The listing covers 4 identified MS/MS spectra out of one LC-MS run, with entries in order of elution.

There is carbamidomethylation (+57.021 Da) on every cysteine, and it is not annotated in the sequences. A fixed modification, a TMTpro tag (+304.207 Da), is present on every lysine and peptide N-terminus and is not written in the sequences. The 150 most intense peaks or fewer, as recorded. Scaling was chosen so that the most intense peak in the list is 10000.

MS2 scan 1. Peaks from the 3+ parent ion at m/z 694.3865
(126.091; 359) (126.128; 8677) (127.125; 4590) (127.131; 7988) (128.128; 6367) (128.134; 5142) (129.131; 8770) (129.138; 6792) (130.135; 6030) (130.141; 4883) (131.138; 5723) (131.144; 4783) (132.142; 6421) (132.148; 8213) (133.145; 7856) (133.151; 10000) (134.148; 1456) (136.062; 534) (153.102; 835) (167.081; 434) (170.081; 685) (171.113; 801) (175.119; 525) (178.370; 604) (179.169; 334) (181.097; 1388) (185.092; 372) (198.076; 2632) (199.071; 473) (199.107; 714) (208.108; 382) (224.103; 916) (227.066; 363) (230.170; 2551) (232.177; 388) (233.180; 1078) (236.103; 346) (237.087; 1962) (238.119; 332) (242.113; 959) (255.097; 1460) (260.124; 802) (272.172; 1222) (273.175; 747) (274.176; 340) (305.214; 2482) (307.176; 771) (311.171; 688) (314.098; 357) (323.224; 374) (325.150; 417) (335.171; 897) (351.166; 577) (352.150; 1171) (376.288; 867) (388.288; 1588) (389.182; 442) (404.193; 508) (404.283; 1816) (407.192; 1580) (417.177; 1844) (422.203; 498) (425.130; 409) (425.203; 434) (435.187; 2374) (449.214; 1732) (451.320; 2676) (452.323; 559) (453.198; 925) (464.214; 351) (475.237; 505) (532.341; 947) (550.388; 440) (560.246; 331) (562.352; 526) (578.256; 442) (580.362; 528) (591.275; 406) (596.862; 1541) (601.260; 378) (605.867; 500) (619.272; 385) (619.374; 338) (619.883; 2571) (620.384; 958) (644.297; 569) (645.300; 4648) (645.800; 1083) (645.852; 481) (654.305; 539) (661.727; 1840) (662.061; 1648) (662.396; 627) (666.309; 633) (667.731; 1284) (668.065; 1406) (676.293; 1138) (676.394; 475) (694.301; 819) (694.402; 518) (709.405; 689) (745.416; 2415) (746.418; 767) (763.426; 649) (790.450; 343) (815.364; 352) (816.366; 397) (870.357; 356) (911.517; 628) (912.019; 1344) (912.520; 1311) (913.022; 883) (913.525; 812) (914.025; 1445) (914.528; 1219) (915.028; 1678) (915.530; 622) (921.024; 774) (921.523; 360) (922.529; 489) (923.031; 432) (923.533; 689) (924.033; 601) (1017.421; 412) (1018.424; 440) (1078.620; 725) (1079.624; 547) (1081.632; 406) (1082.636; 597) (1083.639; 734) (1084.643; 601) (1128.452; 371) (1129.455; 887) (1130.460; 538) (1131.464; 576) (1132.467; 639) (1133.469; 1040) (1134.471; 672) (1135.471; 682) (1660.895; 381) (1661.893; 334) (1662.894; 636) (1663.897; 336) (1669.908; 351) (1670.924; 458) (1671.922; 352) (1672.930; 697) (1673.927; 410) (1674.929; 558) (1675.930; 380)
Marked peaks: {"451.320": "y1 +K", "580.362": "y2 +E", "709.405": "y3 +E", "619.883": "y5++ +PK", "404.283": "b1 +V", "532.341": "b2 +Q", "619.374": "b3 +S", "676.394": "b4 +G", "562.352": "y2-H2O", "790.450": "y9-H3PO4++", "745.416": "b5-H3PO4", "376.288": "a1", "661.727": "precursor-H3PO4+++", "305.214": "whole tag", "126.128": "reporter", "127.125": "reporter", "127.131": "reporter", "128.128": "reporter", "128.134": "reporter", "129.131": "reporter", "129.138": "reporter", "130.135": "reporter", "130.141": "reporter", "131.138": "reporter", "131.144": "reporter", "132.142": "reporter", "132.148": "reporter", "133.145": "reporter", "133.151": "reporter", "134.148": "reporter", "452.323": "y1 isotope", "620.384": "y5++ isotope", "662.061": "precursor-H3PO4+++ isotope", "662.396": "precursor-H3PO4+++ 2nd isotope", "746.418": "b5-H3PO4 isotope"}
Proposed sequence: VQSGS(ph)PKEEK, probability 95%
PTMs: phosphorylation on S5
Chemical formula: C69[13C]21H153N16[15N]6O30P
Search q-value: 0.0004
Protein's organism: Mus musculus
Order taken from the database: P6-K7

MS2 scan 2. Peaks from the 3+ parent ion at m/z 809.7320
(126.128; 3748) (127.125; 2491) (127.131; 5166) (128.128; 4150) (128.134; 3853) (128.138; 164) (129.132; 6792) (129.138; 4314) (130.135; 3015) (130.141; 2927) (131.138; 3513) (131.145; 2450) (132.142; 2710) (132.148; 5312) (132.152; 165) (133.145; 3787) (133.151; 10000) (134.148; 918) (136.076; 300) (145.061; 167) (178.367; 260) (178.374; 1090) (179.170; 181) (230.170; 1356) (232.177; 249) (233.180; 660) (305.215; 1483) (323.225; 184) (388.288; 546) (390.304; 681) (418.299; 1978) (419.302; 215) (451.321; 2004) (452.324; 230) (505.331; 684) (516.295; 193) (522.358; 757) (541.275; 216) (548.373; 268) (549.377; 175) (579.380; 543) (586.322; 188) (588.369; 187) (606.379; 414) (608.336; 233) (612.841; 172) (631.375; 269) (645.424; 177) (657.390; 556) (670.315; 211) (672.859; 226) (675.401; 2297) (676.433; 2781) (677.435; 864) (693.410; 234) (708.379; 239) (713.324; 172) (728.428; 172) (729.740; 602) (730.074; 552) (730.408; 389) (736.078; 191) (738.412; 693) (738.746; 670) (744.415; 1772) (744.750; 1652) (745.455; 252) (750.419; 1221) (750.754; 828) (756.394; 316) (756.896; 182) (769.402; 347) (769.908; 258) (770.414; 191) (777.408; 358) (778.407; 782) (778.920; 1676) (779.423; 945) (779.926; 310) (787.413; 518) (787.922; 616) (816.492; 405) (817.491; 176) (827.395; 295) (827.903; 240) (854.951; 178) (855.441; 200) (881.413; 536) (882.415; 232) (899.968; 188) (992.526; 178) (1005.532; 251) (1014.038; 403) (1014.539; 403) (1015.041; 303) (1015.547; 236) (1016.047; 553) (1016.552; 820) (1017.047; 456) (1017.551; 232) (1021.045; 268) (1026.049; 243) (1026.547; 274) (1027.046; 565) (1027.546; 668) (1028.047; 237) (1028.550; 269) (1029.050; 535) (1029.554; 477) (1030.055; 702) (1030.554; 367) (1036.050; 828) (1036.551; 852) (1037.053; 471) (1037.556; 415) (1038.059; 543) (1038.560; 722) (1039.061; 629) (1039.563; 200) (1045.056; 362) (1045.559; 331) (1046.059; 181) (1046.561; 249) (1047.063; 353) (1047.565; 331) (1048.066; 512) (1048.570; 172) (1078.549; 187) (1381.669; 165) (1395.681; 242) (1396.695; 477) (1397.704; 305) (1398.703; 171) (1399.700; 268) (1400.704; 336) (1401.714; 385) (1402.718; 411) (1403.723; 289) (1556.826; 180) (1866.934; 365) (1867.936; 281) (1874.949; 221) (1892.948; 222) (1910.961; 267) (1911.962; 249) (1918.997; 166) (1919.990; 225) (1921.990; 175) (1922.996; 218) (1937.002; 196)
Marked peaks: {"451.321": "y1 +K", "522.358": "y2 +A", "579.380": "y3 +G", "676.433": "y4 +P", "418.299": "b1 +L", "505.331": "b2 +S", "606.379": "b3 +T", "745.455": "y5-H3PO4", "816.492": "y6-H3PO4", "1556.826": "y13-H3PO4", "778.920": "y13-H3PO4++", "588.369": "b3-H2O", "675.401": "b4-H3PO4", "608.336": "b9-H3PO4++", "672.859": "b10-H3PO4++", "708.379": "b11-H3PO4++", "827.395": "b13-H3PO4++", "390.304": "a1", "541.275": "internal-PATRD", "670.315": "internal-PATRDE", "305.215": "whole tag", "126.128": "reporter", "127.125": "reporter", "127.131": "reporter", "128.128": "reporter", "128.134": "reporter", "128.138": "reporter", "129.132": "reporter", "129.138": "reporter", "130.135": "reporter", "130.141": "reporter", "131.138": "reporter", "131.145": "reporter", "132.142": "reporter", "132.148": "reporter", "132.152": "reporter", "133.145": "reporter", "133.151": "reporter", "134.148": "reporter", "419.302": "b1 isotope", "452.324": "y1 isotope", "677.435": "y4 isotope", "779.423": "y13-H3PO4++ isotope", "779.926": "y13-H3PO4++ 2nd isotope", "817.491": "y6-H3PO4 isotope", "827.903": "b13-H3PO4++ isotope"}
Proposed sequence: LSTS(ph)PATRDEAAS(ph)PGAK, probability 95%
PTMs: phosphorylation on S4 and phosphorylation on S13
Chemical formula: C84[13C]14H167N23[15N]4O39P2
Protein's organism: Mus musculus
Order taken from the database: S4-S13

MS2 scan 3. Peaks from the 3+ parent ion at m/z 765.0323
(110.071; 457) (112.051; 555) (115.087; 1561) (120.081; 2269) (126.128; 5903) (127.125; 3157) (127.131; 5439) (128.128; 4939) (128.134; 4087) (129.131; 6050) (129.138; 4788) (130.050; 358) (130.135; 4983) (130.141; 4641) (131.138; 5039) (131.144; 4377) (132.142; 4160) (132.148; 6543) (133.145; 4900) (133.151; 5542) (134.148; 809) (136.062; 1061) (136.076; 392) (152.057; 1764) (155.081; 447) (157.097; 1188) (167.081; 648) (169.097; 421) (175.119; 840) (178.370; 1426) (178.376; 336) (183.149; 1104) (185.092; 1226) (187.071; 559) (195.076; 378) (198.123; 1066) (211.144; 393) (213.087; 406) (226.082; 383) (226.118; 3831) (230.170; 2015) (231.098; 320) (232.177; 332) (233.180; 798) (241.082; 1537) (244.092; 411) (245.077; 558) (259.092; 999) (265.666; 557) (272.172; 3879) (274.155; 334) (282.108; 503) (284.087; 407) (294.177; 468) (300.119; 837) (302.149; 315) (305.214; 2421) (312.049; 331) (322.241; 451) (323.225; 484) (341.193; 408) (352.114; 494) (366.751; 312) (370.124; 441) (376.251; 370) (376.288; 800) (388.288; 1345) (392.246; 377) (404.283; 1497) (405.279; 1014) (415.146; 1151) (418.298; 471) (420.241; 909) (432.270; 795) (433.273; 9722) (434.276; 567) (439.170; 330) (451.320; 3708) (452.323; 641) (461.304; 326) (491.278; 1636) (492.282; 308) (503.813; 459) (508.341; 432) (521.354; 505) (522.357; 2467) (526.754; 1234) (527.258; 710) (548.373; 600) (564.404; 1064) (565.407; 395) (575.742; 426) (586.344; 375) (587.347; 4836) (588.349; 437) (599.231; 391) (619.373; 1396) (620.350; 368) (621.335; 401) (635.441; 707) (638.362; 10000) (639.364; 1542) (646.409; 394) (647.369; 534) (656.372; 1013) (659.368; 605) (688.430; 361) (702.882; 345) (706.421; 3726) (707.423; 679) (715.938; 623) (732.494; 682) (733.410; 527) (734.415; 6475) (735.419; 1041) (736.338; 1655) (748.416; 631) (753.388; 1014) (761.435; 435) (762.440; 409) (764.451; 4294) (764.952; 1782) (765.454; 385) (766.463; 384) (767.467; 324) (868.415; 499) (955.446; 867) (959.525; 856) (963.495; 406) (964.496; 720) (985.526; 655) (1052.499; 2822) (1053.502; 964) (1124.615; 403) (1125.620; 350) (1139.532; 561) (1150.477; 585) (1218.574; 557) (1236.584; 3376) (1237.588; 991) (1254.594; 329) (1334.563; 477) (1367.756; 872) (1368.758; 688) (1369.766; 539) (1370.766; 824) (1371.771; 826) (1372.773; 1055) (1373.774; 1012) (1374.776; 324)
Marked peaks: {"175.119": "y1 +R", "272.172": "y2 +P", "439.170": "y3 +S(ph)", "736.338": "y6 +PSL", "1150.477": "y10", "575.742": "y10++", "1334.563": "y12 +PS", "433.273": "b1 +Q", "587.347": "b3 +PG", "734.415": "b4 +F", "959.525": "b6 +PQ", "341.193": "y3-H3PO4", "638.362": "y6-H3PO4", "753.388": "y7-H3PO4", "868.415": "y8-H3PO4", "955.446": "y9-H3PO4", "1052.499": "y10-H3PO4", "526.754": "y10-H3PO4++", "1139.532": "y11-H3PO4", "1236.584": "y12-H3PO4", "405.279": "a1", "706.421": "a4", "155.081": "internal-PG", "157.097": "internal-PS-CO", "167.081": "internal-PS-H2O", "185.092": "internal-PS", "198.123": "internal-PQ-CO", "213.087": "internal-DP", "226.118": "internal-PQ", "282.108": "internal-PSD-H2O", "300.119": "internal-PSD", "302.149": "internal-PGF", "415.146": "internal-PSDD", "527.258": "internal-PGFPQ", "599.231": "internal-PSPSDD", "120.081": "imm F", "305.214": "whole tag", "126.128": "reporter", "127.125": "reporter", "127.131": "reporter", "128.128": "reporter", "128.134": "reporter", "129.131": "reporter", "129.138": "reporter", "130.135": "reporter", "130.141": "reporter", "131.138": "reporter", "131.144": "reporter", "132.142": "reporter", "132.148": "reporter", "133.145": "reporter", "133.151": "reporter", "134.148": "reporter", "434.276": "b1 isotope", "588.349": "b3 isotope", "639.364": "y6-H3PO4 isotope", "707.423": "a4 isotope", "735.419": "b4 isotope", "1053.502": "y10-H3PO4 isotope", "1237.588": "y12-H3PO4 isotope"}
Proposed sequence: QPGFPQPSPSDDPSLS(ph)PR, probability 98%
PTMs: phosphorylation on S16
Chemical formula: C91[13C]7H151N24[15N]2O35P
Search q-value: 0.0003
Protein's organism: Mus musculus
Order taken from the database: P2-G3, P5-Q6, P7-S8, P9-D12, P13-L15
Probable second peptide in the scan: VLEDSDLK (2+), giving y1 451.320, y2 564.404, b3 646.409, b4 761.435, y4 766.463, b6 963.495

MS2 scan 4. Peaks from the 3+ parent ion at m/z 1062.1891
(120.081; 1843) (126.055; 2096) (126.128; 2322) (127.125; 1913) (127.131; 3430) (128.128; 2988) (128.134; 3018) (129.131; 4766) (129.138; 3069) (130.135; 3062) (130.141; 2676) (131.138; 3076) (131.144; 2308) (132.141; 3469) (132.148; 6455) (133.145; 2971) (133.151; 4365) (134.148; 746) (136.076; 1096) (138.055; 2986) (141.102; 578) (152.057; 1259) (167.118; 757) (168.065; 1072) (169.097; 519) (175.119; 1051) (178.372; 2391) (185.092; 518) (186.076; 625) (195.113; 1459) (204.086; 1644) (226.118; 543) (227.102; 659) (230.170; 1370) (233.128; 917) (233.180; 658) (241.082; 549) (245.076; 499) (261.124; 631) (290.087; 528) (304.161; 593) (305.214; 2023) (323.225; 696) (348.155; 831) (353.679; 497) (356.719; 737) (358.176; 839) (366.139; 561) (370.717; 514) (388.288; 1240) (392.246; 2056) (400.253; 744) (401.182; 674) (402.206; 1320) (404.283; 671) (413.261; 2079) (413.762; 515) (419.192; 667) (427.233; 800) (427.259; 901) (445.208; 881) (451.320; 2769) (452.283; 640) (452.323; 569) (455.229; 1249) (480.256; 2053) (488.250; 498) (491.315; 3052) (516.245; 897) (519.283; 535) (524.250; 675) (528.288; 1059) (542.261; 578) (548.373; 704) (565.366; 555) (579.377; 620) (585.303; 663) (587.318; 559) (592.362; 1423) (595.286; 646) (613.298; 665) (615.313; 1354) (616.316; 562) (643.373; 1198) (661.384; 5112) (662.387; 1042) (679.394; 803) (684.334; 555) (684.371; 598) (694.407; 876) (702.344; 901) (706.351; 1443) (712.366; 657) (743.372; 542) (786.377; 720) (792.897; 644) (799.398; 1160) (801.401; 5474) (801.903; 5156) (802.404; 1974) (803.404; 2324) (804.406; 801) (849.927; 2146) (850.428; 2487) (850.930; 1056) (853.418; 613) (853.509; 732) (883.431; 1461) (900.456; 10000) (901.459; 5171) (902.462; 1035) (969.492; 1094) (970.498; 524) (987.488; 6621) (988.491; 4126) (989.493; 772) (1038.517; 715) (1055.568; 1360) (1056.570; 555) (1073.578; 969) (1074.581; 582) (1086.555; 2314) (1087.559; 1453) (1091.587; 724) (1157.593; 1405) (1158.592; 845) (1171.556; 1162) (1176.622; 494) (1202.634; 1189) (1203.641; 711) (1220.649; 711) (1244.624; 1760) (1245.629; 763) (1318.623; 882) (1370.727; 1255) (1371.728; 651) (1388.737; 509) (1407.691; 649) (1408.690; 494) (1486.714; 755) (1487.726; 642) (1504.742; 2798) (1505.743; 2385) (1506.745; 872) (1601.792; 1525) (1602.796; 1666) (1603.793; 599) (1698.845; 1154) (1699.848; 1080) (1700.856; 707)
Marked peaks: {"175.119": "y1 +R", "480.256": "y4 +AFS", "706.351": "y6 +PE", "353.679": "y6++", "803.404": "y7 +P", "402.206": "y7++", "900.456": "y8 +P", "987.488": "y9 +S", "1086.555": "y10 +V", "1157.593": "y11 +A", "1244.624": "y12 +S", "1407.691": "y13 +Y", "1504.742": "y14 +P", "1601.792": "y15 +P", "801.401": "y15++", "1698.845": "y16 +P", "849.927": "y16++", "392.246": "b1 +S", "491.315": "b2 +V", "592.362": "b3 +T", "969.492": "b6 +S(ph)PI", "1171.556": "b8 +SD", "1318.623": "b9 +F", "1486.714": "b11 +PA", "786.377": "y7-NH3", "883.431": "y8-NH3", "661.384": "b4-H3PO4", "1038.517": "b7-H2O", "1073.578": "b8-H3PO4", "1220.649": "b9-H3PO4", "1388.737": "b11-H3PO4", "141.102": "internal-PA-CO", "167.118": "internal-PP-CO", "169.097": "internal-PA", "185.092": "internal-SP", "195.113": "internal-PP", "227.102": "internal-PE", "233.128": "internal-PY-CO", "261.124": "internal-PY", "348.155": "internal-PYS", "358.176": "internal-PPY", "419.192": "internal-PYSA", "445.208": "internal-PPYS", "455.229": "internal-PPPY", "516.245": "internal-PPYSA", "542.261": "internal-PPPYS", "613.298": "internal-PPPYSA", "615.313": "internal-PPYSAV", "120.081": "imm F", "136.076": "imm Y", "305.214": "whole tag", "126.128": "reporter", "127.125": "reporter", "127.131": "reporter", "128.128": "reporter", "128.134": "reporter", "129.131": "reporter", "129.138": "reporter", "130.135": "reporter", "130.141": "reporter", "131.138": "reporter", "131.144": "reporter", "132.141": "reporter", "132.148": "reporter", "133.145": "reporter", "133.151": "reporter", "134.148": "reporter", "616.316": "internal-PPYSAV isotope", "662.387": "b4-H3PO4 isotope", "801.903": "y15++ isotope", "802.404": "y15++ 2nd isotope", "804.406": "y7 isotope", "850.428": "y16++ isotope", "850.930": "y16++ 2nd isotope", "901.459": "y8 isotope", "902.462": "y8 2nd isotope", "970.498": "b6 isotope", "988.491": "y9 isotope", "989.493": "y9 2nd isotope", "1074.581": "b8-H3PO4 isotope", "1087.559": "y10 isotope", "1158.592": "y11 isotope", "1245.629": "y12 isotope", "1408.690": "y13 isotope", "1487.726": "b11 isotope", "1505.743": "y14 isotope", "1506.745": "y14 2nd isotope", "1602.796": "y15 isotope", "1603.793": "y15 2nd isotope", "1699.848": "y16 isotope", "1700.856": "y16 2nd isotope"}
Proposed sequence: SVTS(ph)PISDFPAPPPYSAVSPPPEAFSR, probability 85% or SVTSPIS(ph)DFPAPPPYSAVSPPPEAFSR, probability 10%
The peaks do not settle the modification site.
PTMs: phosphorylation on S4
Chemical formula: C137[13C]7H216N31[15N]2O46P
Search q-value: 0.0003
Protein's organism: Mus musculus
Order taken from the database: S4-I6, S7-D8, P10-A11, P22-E23, A24-S26

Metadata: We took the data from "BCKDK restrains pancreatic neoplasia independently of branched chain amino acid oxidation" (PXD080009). Biological source: Mus musculus. Experimental condition: material: pancreas tissue; extract: phosphopeptide enrichment (Fe-NTA). The digestion used trypsin. Fragment spectra were generated by HCD and measured on Orbitrap Fusion Lumos.